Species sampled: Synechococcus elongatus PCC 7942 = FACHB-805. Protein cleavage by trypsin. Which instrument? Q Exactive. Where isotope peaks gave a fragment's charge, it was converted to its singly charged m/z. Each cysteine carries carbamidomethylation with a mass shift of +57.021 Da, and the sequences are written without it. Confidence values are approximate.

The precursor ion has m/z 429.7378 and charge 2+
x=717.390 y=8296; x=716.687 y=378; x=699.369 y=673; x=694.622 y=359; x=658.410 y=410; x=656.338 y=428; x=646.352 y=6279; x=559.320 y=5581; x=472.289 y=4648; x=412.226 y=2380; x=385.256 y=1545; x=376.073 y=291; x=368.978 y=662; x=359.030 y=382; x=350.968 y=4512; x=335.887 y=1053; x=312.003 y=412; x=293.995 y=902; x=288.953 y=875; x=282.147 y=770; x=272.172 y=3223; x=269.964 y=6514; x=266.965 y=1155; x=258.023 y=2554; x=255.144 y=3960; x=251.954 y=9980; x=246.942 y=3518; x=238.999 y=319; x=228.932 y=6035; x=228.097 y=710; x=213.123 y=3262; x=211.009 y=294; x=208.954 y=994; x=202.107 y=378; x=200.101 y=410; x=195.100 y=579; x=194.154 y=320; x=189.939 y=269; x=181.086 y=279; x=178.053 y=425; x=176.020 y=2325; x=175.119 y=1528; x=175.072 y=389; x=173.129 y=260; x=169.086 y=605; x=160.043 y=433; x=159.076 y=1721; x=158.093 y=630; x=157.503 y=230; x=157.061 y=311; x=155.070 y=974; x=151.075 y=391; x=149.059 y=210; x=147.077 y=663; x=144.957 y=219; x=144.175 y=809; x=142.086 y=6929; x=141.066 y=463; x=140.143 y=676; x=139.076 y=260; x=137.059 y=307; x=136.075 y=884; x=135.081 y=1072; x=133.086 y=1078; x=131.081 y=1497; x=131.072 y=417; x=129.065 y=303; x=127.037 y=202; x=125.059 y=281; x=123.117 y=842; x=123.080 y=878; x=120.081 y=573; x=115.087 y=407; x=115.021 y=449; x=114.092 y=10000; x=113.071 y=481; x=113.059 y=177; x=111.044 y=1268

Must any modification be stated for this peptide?
Yes, it bears acetylation on the N-terminus.

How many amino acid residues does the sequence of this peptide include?
8 amino acid residues.

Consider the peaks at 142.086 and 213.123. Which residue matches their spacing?
Observed difference: 71.037. Matching residue: alanine (A). Residue mass: 71.037.

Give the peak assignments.
175.119 -> y1 | 272.172 -> y2 | 385.256 -> y3 | 472.289 -> y4 | 559.320 -> y5 | 646.352 -> y6 | 717.390 -> y7 | 142.086 -> b1 | 213.123 -> b2 | 158.093 -> y1-NH3 | 255.144 -> y2-NH3 | 282.147 -> b3-H2O | 114.092 -> a1 | 131.081 -> internal-AS-CO | 141.066 -> internal-AS-H2O | 147.077 -> internal-SS-CO | 157.061 -> internal-SS-H2O | 159.076 -> internal-AS | 175.072 -> internal-SS

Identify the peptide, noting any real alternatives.
(ac)-VASSSLPR
P(correct): 0.99